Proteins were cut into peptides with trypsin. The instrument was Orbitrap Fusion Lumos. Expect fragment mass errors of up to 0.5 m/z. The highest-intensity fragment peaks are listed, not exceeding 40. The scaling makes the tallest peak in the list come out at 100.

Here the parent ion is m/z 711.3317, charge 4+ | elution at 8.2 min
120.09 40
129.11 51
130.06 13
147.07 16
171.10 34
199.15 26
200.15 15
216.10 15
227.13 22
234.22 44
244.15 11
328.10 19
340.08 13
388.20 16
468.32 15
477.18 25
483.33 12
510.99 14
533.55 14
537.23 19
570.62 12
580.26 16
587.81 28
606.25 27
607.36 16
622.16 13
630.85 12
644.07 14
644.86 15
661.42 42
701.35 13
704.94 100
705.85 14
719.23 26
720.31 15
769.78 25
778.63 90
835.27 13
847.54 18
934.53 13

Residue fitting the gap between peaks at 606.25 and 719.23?
Gap of 112.98 observed, consistent with residue mass 113.08 for leucine or isoleucine (L/I).

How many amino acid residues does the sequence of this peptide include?
The peptide has 25 residues.

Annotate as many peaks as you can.
y1: 147.07
y2: 234.22
y4: 477.18
y5: 606.25
y6: 719.23
y8: 934.53
y12++: 661.42
y13++: 704.94
y14++: 778.63
y15++: 835.27
b2: 199.15
b3: 328.10
b10++: 587.81
y1-H2O: 129.11
y2-H2O: 216.10
y6-H2O: 701.35
a2: 171.10
F immonium: 120.09
y6 iso1: 720.31

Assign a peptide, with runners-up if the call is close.
  TPELKEDSC[Carbamidomethyl]NLFSGNESSKLENESK (99%)

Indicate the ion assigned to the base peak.
The peak at m/z 704.94 belongs to y13++, i.e. the last 13 residues (SGNESSKLENESK), charge 2+.

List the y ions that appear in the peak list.
y1, y2, y4, y5, y6, y8, y12, y13, y14 and y15.